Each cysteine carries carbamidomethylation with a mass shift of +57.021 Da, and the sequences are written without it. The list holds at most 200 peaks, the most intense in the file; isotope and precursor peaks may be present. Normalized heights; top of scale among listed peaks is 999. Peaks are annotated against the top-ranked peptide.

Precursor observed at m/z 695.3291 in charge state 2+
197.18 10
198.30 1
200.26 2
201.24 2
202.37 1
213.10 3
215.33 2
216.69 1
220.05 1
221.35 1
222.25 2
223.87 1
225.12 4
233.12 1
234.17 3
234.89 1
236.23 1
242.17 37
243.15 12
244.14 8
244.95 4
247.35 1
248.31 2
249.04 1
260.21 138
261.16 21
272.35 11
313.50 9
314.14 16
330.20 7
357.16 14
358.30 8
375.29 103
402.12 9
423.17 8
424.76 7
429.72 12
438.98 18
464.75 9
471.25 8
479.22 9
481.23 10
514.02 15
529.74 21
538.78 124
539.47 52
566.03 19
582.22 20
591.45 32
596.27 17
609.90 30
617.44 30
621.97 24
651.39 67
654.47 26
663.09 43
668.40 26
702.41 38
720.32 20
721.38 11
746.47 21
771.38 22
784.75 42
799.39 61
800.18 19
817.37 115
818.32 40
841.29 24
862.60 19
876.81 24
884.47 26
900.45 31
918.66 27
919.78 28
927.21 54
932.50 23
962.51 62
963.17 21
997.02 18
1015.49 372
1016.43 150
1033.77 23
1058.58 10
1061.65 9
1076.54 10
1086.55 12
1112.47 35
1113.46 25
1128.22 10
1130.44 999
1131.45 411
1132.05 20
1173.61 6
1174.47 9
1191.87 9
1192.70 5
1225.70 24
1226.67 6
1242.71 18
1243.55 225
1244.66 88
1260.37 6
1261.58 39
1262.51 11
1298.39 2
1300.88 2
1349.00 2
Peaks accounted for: 260.21 -> y2 +LK | 375.29 -> y3 +D | 591.45 -> y5 +TD | 720.32 -> y6 +E | 538.78 -> y9 2+ +AER | 799.39 -> b7 | 900.45 -> b8 +T | 1015.49 -> b9 +D | 1130.44 -> b10 +D | 1243.55 -> b11 +L | 242.17 -> y2-H2O | 702.41 -> y6-H2O | 1112.47 -> b10-H2O | 1225.70 -> b11-H2O | 771.38 -> a7 | 721.38 -> y6 iso1 | 1016.43 -> b9 iso1 | 1131.45 -> b10 iso1 | 1226.67 -> b11-H2O iso1 | 1244.66 -> b11 iso1
Candidates:
- (fo)-AVDAERETDDLK - 90%
Calculated mass: 1388.6420 Da
Error: +1.2 ppm
Explained intensity: 67%
Cleavages seen: 7 of 11
Protein match: Ribonuclease R (rnr, O32231)
Location: 607-618
Taxon: Bacillus subtilis
Neutral mass: 1388.644 Da

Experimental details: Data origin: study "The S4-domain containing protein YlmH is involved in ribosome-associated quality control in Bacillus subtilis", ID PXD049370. Source organism: Bacillus subtilis subsp. subtilis str. 168. Sample details: strain: 168; material: cells; medium: LB; extract: anti-FLAG affinity pull-down, in-gel tryptic digest. Protease: trypsin. Note that the instrument was Q Exactive Plus. Fragments were measured at unit resolution, so match them within 0.5 m/z.